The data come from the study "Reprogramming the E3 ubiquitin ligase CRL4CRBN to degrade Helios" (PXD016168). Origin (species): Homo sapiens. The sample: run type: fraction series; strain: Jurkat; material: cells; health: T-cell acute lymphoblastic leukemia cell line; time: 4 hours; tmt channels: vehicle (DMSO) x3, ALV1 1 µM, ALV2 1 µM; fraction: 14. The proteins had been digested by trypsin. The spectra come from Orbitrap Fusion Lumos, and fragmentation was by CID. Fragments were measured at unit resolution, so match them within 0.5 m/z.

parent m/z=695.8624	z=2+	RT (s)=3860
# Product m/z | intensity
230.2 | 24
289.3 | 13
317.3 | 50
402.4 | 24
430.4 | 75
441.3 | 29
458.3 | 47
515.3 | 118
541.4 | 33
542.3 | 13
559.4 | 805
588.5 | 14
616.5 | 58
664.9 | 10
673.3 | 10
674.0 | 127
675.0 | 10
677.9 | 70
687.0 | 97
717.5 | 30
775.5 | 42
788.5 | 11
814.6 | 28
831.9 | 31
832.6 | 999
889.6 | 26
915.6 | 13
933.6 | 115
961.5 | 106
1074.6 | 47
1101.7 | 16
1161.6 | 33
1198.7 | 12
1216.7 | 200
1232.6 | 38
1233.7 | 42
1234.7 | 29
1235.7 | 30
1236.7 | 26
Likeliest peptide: [TMT6plex]-SIWTDTPADR
Estimated confidence: confident
Monoisotopic mass: 1389.7091 Da; Protein match: GPALPP motifs-containing protein 1 (GPALPP1, Q8IXQ4); Residues: 221-230
Peak assignments:
458.3	y4+
559.4	y5+
775.5	y7+
961.5	y8+
1074.6	y9+
317.3	b1+
430.4	b2+
616.5	b3+
717.5	b4+
832.6	b5+
933.6	b6+
1101.7	b8+
1216.7	b9+
441.3	y4-NH3+
541.4	y5-H2O+
814.6	b5-H2O+
915.6	b6-H2O+
1198.7	b9-H2O+
289.3	a1+
402.4	a2+
588.5	a3+
687.0	precursor-H2O++